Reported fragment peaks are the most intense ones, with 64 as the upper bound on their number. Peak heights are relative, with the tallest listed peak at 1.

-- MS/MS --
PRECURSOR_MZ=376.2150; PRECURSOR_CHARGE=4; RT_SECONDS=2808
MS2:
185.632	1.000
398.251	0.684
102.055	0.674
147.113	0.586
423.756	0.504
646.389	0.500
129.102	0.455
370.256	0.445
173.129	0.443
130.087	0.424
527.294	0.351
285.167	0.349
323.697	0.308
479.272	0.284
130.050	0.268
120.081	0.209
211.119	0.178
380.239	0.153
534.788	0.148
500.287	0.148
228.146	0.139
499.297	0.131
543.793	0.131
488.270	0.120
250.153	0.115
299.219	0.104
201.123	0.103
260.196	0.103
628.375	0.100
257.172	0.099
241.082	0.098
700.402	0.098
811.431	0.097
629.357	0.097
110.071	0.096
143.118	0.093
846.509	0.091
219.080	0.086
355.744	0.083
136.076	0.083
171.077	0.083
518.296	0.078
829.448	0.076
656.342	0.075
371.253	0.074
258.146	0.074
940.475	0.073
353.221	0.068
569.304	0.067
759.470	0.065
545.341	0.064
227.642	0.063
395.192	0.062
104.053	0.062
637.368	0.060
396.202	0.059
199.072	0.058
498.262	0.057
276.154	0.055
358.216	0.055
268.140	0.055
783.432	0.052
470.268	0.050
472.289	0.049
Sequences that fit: {"ARGLEESITRLEK": "99%"}
Modifications: none; Formula: C63H112N20O22; Bonds covered: 10 of 12; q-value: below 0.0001; Protein match: Paralemmin-1 (Palm, Q9Z0P4); Residues the ladder does not order: A1-R2, R10-L11
Labelled peaks: E immonium at 102.06, y1-H2O at 129.10, y1-NH3 at 130.09, y1 at 147.11, internal SI-CO at 173.13, internal SI at 201.12, b2-NH3 at 211.12, b2 at 228.15, a3 at 257.17, y2-H2O at 258.15, b3-NH3 at 268.14, y2 at 276.15, b3 at 285.17, y5 2+ at 323.70, a4 at 370.26, y6 2+ at 380.24, b4 at 398.25, y7 2+ at 423.76, y8-H2O 2+ at 479.27, a5 at 499.30, internal TRLE at 500.29, b5 at 527.29, y9-H2O 2+ at 543.79, y4 at 545.34, y5-H2O at 628.38, y5-NH3 at 629.36, y5 at 646.39, b6 at 656.34, y6 at 759.47, y7 at 846.51, b9-NH3 at 940.48

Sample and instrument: Sample source (organism): Mus musculus. Experimental condition: strain: C57BL/10J; extract: SDS lysate, MED FASP LysC and trypsin digest. Protein digestion was performed with trypsin. Fragment spectra were generated by HCD and measured on Q Exactive HF.